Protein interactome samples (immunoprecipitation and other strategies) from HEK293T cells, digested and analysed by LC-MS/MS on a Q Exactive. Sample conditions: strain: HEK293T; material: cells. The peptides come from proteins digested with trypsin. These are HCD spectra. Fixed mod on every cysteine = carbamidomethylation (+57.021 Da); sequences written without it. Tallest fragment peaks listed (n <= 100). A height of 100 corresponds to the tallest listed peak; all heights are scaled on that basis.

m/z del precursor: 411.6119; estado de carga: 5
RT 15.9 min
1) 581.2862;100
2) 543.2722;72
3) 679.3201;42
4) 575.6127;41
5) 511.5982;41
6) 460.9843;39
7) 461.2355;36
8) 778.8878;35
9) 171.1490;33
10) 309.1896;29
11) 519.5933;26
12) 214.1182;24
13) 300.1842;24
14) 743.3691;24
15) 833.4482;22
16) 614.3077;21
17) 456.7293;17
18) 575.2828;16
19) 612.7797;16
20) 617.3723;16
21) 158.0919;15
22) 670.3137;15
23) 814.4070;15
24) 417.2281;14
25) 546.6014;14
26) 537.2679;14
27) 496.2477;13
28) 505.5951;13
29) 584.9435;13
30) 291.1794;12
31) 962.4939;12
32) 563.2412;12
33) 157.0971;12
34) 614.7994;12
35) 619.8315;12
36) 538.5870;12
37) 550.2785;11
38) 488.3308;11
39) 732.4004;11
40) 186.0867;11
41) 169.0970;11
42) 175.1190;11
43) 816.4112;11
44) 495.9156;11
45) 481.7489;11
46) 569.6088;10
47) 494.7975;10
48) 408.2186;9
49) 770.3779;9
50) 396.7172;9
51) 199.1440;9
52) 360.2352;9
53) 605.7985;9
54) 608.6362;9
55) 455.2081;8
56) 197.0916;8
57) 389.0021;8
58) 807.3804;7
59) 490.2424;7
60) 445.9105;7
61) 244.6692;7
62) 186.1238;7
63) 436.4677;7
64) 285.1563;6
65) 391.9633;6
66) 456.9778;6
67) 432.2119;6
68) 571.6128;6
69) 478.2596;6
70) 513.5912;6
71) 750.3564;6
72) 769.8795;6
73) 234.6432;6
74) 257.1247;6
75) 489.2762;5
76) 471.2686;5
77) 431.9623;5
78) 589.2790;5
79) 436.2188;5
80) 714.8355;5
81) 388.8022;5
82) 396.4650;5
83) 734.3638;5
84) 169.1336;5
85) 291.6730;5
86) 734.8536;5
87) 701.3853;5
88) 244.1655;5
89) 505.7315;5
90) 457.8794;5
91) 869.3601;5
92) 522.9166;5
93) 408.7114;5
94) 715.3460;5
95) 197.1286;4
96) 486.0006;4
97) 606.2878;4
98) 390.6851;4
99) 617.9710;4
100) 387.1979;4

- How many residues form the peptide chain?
  The peptide is 19 residues long.

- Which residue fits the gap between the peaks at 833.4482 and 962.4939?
  Observed 129.0457, residue mass 129.0426, matched to glutamate (E).

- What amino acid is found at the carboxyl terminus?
  Lysine, symbol K.

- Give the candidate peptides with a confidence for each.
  {"GGVVNAAKEEHETDEKRGK": 0.99}

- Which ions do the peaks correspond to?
  360.2352 y3 +RGK, 488.3308 y4 +K, 244.6692 y4(2+), 617.3723 y5 +E, 309.1896 y5(2+), 732.4004 y6 +D, 833.4482 y7 +T, 417.2281 y7(2+), 962.4939 y8 +E, 481.7489 y8(2+), 550.2785 y9(2+) +H, 614.7994 y10(2+) +E, 679.3201 y11(2+) +E, 743.3691 y12(2+) +K, 495.9156 y12(3+), 778.8878 y13(2+) +A, 519.5933 y13(3+), 814.4070 y14(2+) +A, 543.2722 y14(3+), 581.2862 y15(3+) +N, 614.3077 y16(3+) +V, 388.8022 y17(5+) +V, 214.1182 b3 +GGV, 300.1842 y5-H2O(2+), 408.2186 y7-H2O(2+), 408.7114 y7-NH3(2+), 605.7985 y10-H2O(2+), 606.2878 y10-NH3(2+), 670.3137 y11-H2O(2+), 734.3638 y12-H2O(2+), 734.8536 y12-NH3(2+), 769.8795 y13-H2O(2+), 770.3779 y13-NH3(2+), 186.1238 a3, 157.0971 int GV, 158.0919 int NA-CO, 171.1490 int VV-CO, 186.0867 int NA, 199.1440 int VV, 257.1247 int NAA, 285.1563 int VNA, 471.2686 int EKRG, 389.0021 y17(5+) isotope, 496.2477 y12(3+) isotope